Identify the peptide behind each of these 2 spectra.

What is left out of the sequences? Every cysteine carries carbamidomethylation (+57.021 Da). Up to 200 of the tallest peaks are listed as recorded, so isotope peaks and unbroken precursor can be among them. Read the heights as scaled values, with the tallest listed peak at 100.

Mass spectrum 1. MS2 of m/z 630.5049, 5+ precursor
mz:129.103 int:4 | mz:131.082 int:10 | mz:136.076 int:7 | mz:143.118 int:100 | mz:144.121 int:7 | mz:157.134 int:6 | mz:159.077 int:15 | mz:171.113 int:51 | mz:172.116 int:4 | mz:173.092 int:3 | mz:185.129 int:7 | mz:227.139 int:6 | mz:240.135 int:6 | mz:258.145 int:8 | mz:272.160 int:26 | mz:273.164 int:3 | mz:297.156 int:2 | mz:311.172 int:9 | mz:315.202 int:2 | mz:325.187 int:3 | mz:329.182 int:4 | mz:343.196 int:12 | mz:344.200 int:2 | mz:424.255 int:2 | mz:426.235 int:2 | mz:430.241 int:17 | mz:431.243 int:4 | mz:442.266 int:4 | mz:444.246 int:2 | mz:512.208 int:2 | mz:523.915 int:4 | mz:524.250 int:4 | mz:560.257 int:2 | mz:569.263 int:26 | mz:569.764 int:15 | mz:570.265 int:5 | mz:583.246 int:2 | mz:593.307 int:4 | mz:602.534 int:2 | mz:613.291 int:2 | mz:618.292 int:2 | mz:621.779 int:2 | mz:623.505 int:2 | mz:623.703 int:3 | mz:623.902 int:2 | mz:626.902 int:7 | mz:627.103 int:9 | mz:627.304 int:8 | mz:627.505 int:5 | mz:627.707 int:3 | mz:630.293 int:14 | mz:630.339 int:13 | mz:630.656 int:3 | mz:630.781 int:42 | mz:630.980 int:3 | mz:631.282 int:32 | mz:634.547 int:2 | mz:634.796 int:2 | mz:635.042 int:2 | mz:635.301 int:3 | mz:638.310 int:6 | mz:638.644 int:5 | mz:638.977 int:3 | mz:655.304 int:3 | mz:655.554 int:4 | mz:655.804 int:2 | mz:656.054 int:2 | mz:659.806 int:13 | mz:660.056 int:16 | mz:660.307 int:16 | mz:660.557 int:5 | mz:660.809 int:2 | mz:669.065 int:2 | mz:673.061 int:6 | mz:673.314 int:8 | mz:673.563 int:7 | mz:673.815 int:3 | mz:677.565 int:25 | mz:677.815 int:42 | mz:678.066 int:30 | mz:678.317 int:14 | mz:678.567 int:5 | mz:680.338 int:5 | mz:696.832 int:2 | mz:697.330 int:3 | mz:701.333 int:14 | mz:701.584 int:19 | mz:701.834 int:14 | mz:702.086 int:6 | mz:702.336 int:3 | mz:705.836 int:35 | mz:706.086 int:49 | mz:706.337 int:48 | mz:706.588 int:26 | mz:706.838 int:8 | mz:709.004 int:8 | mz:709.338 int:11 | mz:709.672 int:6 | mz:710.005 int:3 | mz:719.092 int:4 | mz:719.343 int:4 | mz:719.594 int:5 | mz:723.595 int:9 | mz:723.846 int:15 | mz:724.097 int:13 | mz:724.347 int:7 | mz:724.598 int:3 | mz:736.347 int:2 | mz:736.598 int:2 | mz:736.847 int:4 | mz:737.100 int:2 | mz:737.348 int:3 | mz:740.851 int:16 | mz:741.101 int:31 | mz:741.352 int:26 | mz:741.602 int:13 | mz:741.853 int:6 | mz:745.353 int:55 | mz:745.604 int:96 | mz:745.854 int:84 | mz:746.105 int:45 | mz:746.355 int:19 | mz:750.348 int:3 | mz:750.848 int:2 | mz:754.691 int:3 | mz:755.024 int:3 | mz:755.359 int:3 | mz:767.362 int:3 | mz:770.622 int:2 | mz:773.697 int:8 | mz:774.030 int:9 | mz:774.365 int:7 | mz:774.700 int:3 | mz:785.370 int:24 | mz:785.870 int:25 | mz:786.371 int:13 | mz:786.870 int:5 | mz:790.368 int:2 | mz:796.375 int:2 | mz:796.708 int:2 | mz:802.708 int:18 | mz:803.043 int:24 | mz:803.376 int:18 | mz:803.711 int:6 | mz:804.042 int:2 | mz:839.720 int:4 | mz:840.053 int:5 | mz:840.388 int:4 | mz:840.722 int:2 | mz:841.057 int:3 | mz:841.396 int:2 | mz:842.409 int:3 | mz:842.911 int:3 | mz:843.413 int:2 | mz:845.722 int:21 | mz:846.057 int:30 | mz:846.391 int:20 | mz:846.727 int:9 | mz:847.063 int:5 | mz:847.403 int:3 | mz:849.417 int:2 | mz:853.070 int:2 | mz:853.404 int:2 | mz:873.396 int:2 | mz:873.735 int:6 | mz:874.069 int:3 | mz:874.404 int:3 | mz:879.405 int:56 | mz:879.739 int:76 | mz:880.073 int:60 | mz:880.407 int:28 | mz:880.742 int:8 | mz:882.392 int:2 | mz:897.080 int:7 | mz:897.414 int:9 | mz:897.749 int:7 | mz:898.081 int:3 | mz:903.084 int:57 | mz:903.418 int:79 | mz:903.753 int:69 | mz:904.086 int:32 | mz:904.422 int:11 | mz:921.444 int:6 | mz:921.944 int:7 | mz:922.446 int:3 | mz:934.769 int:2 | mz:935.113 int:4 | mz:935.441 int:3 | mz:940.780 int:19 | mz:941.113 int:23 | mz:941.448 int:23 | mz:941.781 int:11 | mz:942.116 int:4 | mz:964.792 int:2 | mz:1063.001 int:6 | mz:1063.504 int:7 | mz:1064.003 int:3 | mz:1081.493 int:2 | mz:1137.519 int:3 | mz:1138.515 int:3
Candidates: {"AVSALATESGHPDSQKPPTHPGTSDSYSAPR": "firm, 99%"}
Elemental formula: C133H206N40O49; Neutral mass: 3147.488 Da
Explained peaks: {"430.241": "y4", "593.307": "y5", "297.156": "y5 2+", "680.338": "y6", "882.392": "y8", "1137.519": "y11", "569.263": "y11 2+", "736.847": "y14 2+", "785.370": "y15 2+", "523.915": "y15 3+", "849.417": "y16 2+", "638.310": "y18 3+", "1063.001": "y20 2+", "709.004": "y20 3+", "754.691": "y21 3+", "773.697": "y22 3+", "802.708": "y23 3+", "845.722": "y24 3+", "879.405": "y25 3+", "903.084": "y26 3+", "940.780": "y27 3+", "171.113": "b2", "258.145": "b3", "329.182": "b4", "442.266": "b5", "560.257": "y11-H2O 2+", "240.135": "b3-H2O", "311.172": "b4-H2O", "424.255": "b5-H2O", "143.118": "a2", "626.902": "parent-H2O 5+", "627.103": "parent-NH3 5+", "272.160": "SAL internal", "343.196": "SALA internal", "136.076": "immonium Y", "144.121": "a2 isotope", "172.116": "b2 isotope", "273.164": "SAL internal isotope", "344.200": "SALA internal isotope", "431.243": "y4 isotope", "524.250": "y15 3+ isotope", "569.764": "y11 2+ isotope", "570.265": "y11 2+ 2nd isotope", "627.304": "parent-NH3 5+ isotope", "627.505": "parent-NH3 5+ 2nd isotope", "627.707": "parent-NH3 5+ 3rd isotope", "638.644": "y18 3+ isotope", "638.977": "y18 3+ 2nd isotope", "709.338": "y20 3+ isotope", "709.672": "y20 3+ 2nd isotope", "710.005": "y20 3+ 3rd isotope", "737.348": "y14 2+ isotope", "755.024": "y21 3+ isotope", "755.359": "y21 3+ 2nd isotope", "774.030": "y22 3+ isotope", "774.365": "y22 3+ 2nd isotope", "774.700": "y22 3+ 3rd isotope", "785.870": "y15 2+ isotope", "786.371": "y15 2+ 2nd isotope", "786.870": "y15 2+ 3rd isotope", "803.043": "y23 3+ isotope", "803.376": "y23 3+ 2nd isotope", "803.711": "y23 3+ 3rd isotope", "846.057": "y24 3+ isotope", "846.391": "y24 3+ 2nd isotope", "846.727": "y24 3+ 3rd isotope", "879.739": "y25 3+ isotope", "880.073": "y25 3+ 2nd isotope", "880.407": "y25 3+ 3rd isotope", "903.418": "y26 3+ isotope", "903.753": "y26 3+ 2nd isotope", "904.086": "y26 3+ 3rd isotope", "941.113": "y27 3+ isotope", "941.448": "y27 3+ 2nd isotope", "941.781": "y27 3+ 3rd isotope", "1063.504": "y20 2+ isotope", "1064.003": "y20 2+ 2nd isotope", "1138.515": "y11 isotope"}

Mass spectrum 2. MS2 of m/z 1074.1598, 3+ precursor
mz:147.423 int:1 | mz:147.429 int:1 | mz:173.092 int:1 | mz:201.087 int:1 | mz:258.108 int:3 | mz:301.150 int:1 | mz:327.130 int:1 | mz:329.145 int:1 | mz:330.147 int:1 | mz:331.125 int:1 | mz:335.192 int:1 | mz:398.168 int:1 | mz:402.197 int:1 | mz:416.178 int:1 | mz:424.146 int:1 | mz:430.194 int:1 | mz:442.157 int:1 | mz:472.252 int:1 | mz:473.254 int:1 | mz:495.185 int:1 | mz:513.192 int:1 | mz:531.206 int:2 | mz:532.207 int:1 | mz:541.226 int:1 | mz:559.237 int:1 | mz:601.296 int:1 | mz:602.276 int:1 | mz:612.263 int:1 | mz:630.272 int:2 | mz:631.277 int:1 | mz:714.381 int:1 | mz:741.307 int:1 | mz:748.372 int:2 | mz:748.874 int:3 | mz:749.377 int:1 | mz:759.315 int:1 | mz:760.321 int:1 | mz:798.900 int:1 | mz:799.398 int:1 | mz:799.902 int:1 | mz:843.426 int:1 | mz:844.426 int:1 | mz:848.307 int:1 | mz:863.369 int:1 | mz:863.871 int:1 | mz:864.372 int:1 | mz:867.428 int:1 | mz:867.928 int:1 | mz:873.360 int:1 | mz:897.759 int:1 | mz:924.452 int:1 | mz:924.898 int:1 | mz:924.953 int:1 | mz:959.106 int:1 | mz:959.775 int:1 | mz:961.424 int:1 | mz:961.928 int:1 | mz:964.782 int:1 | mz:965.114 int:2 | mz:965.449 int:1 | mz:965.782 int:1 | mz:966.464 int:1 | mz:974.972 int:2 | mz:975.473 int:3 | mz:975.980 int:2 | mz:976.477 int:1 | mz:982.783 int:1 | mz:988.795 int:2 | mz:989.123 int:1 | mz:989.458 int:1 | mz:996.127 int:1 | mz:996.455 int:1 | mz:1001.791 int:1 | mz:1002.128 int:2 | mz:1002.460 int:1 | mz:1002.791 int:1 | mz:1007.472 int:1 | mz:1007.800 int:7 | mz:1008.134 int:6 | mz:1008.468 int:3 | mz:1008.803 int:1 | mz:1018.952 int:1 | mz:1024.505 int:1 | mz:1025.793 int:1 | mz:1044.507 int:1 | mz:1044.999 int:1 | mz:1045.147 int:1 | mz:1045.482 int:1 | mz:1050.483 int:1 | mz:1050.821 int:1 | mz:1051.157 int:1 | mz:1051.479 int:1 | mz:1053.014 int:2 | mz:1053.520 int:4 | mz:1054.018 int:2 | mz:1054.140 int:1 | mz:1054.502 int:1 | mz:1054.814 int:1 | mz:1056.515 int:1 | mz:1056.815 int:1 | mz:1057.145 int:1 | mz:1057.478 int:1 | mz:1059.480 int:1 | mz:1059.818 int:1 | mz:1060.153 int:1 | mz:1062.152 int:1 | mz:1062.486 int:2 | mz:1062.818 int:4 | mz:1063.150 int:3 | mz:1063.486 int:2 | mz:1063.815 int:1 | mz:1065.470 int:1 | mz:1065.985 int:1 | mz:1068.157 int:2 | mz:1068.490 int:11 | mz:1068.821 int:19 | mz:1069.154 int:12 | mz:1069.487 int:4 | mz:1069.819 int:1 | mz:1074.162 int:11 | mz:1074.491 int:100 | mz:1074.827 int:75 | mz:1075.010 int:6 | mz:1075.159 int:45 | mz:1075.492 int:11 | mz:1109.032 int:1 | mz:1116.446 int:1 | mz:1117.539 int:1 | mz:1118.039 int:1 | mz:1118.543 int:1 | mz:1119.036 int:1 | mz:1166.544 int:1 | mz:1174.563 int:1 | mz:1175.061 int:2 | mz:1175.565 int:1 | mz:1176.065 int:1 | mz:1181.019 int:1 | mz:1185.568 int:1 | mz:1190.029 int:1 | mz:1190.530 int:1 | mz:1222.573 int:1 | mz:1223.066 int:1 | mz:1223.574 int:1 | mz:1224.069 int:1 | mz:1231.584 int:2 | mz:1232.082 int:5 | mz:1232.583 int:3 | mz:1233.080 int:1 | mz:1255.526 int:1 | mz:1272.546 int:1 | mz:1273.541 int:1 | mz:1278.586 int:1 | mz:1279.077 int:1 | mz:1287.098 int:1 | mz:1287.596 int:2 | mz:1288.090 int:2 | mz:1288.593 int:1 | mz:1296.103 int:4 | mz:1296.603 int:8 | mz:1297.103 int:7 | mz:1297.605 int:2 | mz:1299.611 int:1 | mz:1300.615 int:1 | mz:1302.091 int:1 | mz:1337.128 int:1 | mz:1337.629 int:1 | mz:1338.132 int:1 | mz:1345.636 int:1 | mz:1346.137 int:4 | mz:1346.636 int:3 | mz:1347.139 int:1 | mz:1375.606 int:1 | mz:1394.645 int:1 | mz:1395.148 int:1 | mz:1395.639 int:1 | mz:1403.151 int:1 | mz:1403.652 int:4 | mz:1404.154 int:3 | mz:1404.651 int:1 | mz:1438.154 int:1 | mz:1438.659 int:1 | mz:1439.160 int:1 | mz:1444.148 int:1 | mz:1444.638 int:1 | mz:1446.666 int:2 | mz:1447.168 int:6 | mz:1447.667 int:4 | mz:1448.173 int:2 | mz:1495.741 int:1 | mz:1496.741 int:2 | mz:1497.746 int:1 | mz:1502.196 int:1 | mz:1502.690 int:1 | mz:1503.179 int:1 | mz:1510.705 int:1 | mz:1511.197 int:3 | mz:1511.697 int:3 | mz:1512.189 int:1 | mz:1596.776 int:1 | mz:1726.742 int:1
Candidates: {"AEGASDVENNEGVTNHTPVNENVELEHSTK": "firm, 99%"}
Elemental formula: C131H206N40O55; Neutral mass: 3219.458 Da
Explained peaks: {"335.192": "y3", "472.252": "y4", "601.296": "y5", "301.150": "y5 2+", "714.381": "y6", "843.426": "y7", "1185.568": "y10", "1299.611": "y11", "1495.741": "y13", "748.372": "y13 2+", "1596.776": "y14", "798.900": "y14 2+", "867.428": "y15 2+", "924.452": "y16 2+", "974.972": "y17 2+", "1024.505": "y18 2+", "1053.014": "y19 2+", "1117.539": "y20 2+", "1174.563": "y21 2+", "1231.584": "y22 2+", "1296.103": "y23 2+", "1345.636": "y24 2+", "1403.151": "y25 2+", "1446.666": "y26 2+", "1510.705": "y28 2+", "1007.472": "y28 3+", "1050.483": "y29 3+", "201.087": "b2", "258.108": "b3", "329.145": "b4", "416.178": "b5", "531.206": "b6", "630.272": "b7", "759.315": "b8", "873.360": "b9", "1116.446": "b11", "1272.546": "b13", "863.369": "b17 2+", "961.424": "b19 2+", "1044.507": "y19-NH3 2+", "1109.032": "y20-NH3 2+", "1222.573": "y22-H2O 2+", "1223.066": "y22-NH3 2+", "1287.098": "y23-H2O 2+", "1287.596": "y23-NH3 2+", "1337.128": "y24-NH3 2+", "1394.645": "y25-NH3 2+", "1438.154": "y26-NH3 2+", "1502.196": "y28-NH3 2+", "398.168": "b5-H2O", "513.192": "b6-H2O", "612.263": "b7-H2O", "741.307": "b8-H2O", "1181.019": "b23-NH3 2+", "1302.091": "b25-NH3 2+", "173.092": "a2", "602.276": "a7", "1068.157": "parent-H2O 3+", "1068.490": "parent-NH3 3+", "1074.162": "parent 3+", "331.125": "GASD internal", "330.147": "b4 isotope", "473.254": "y4 isotope", "532.207": "b6 isotope", "631.277": "b7 isotope", "748.874": "y13 2+ isotope", "749.377": "y13 2+ 2nd isotope", "760.321": "b8 isotope", "844.426": "y7 isotope", "863.871": "b17 2+ isotope", "864.372": "b17 2+ 2nd isotope", "867.928": "y15 2+ isotope", "924.953": "y16 2+ isotope", "961.928": "b19 2+ isotope", "975.473": "y17 2+ isotope", "975.980": "y17 2+ 2nd isotope", "976.477": "y17 2+ 3rd isotope", "1050.821": "y29 3+ isotope", "1051.157": "y29 3+ 2nd isotope", "1053.520": "y19 2+ isotope", "1054.018": "y19 2+ 2nd isotope", "1068.821": "parent-NH3 3+ isotope", "1069.154": "parent-NH3 3+ 2nd isotope", "1069.487": "parent-NH3 3+ 3rd isotope", "1118.039": "y20 2+ isotope", "1118.543": "y20 2+ 2nd isotope", "1119.036": "y20 2+ 3rd isotope", "1175.061": "y21 2+ isotope", "1175.565": "y21 2+ 2nd isotope", "1176.065": "y21 2+ 3rd isotope", "1223.574": "y22-NH3 2+ isotope", "1224.069": "y22-NH3 2+ 2nd isotope", "1232.082": "y22 2+ isotope", "1232.583": "y22 2+ 2nd isotope", "1233.080": "y22 2+ 3rd isotope", "1273.541": "b13 isotope", "1288.090": "y23-NH3 2+ isotope", "1288.593": "y23-NH3 2+ 2nd isotope", "1296.603": "y23 2+ isotope", "1297.103": "y23 2+ 2nd isotope", "1297.605": "y23 2+ 3rd isotope", "1300.615": "y11 isotope", "1337.629": "y24-NH3 2+ isotope", "1338.132": "y24-NH3 2+ 2nd isotope", "1395.148": "y25-NH3 2+ isotope", "1395.639": "y25-NH3 2+ 2nd isotope", "1438.659": "y26-NH3 2+ isotope", "1439.160": "y26-NH3 2+ 2nd isotope", "1496.741": "y13 isotope", "1497.746": "y13 2nd isotope", "1502.690": "y28-NH3 2+ isotope", "1503.179": "y28-NH3 2+ 2nd isotope"}

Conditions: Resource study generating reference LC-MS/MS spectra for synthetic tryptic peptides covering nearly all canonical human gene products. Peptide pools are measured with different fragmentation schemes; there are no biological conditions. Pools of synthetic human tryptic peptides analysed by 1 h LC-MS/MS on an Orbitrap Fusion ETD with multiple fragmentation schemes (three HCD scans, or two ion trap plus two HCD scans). MS/MS fragmentation: HCD. Origin: chemical peptide synthesis.